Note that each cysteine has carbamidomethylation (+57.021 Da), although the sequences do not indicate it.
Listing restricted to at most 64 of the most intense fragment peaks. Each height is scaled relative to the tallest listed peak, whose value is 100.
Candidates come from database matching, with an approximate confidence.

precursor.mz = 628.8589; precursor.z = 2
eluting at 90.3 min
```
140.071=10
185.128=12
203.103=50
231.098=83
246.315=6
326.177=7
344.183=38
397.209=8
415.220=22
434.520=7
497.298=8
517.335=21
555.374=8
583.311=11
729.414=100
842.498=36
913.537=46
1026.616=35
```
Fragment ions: 185.13 internal LA | 203.10 a(2) | 231.10 b(2) | 344.18 b(3) | 397.21 b(4)-H2O | 415.22 b(4) | 517.34 y(5) | 583.31 internal PDGSLL | 729.41 y(7) | 842.50 y(8) | 913.54 y(9) | 1026.62 y(10)
Assignment: TELALPDGSLLK
Confidence: 0.90
Mods: none
Molecular formula: C56H97N13O19
Calculated monoisotopic mass: 1255.7024 Da
Precursor error: +0.7 ppm
Explained intensity: 91%
Protein match: Uncharacterized protein (BV898_01512, A0A1W0XAM0)
Residues: 256-267
Residues the ladder does not order: T1-E2, P6-D7, G8-K12

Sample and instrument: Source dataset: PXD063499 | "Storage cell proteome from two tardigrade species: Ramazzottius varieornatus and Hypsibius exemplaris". Species listed for the study: Ramazzottius varieornatus and Hypsibius exemplaris. The sample: material: storage cells; treatment: starved 48 h. The digesting enzyme was trypsin. MS2 spectra: HCD, acquired on Orbitrap Exploris 480.